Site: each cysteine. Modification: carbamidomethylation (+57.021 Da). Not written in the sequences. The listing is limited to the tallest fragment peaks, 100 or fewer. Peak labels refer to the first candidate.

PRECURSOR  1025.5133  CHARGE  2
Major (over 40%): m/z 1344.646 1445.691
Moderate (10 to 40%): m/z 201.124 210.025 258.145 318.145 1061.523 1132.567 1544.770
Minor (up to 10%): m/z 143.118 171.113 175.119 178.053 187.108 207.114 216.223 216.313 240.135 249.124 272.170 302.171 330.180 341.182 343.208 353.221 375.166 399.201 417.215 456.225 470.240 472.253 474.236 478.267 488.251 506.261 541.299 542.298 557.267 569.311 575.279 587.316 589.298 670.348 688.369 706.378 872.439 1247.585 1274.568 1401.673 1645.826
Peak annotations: y1 +R 175.119, y2 +P 272.170, y3 +A 343.208, y4 +E 472.253, y9 1061.523, y10 +A 1132.567, y11 +D 1247.585, y12 +P 1344.646, y13 +T 1445.691, y14 +V 1544.770, y15 +T 1645.826, b2 +GL 171.113, b3 +S 258.145, b5 +FT 506.261, b7 +VT 706.378, b3-H2O 240.135, b5-H2O 488.251, b6-H2O 587.316, b7-H2O 688.369, a2 143.118, a5 478.267, internal-LS 201.124, internal-FT 249.124, internal-TVT 302.171
Matches:
  GLSFTVTPDAPYSLEEAPR: 99%
Modifications: none
Elemental formula: C92H140N22O31
Mass error: +3.2 ppm
Explained intensity: 69%
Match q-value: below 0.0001
Source protein: Uncharacterized protein (LtaPh_1708400, A0A640KF08)
Residues: 401-419
Neutral mass: 2049.012 Da
Order taken from the database: G1-L2, P11-E15

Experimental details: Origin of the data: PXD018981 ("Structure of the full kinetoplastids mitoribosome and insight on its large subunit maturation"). The study's record names Leishmania tarentolae and Trypanosoma cruzi cruzi. Digest: trypsin. Mass spectrometer: Q Exactive.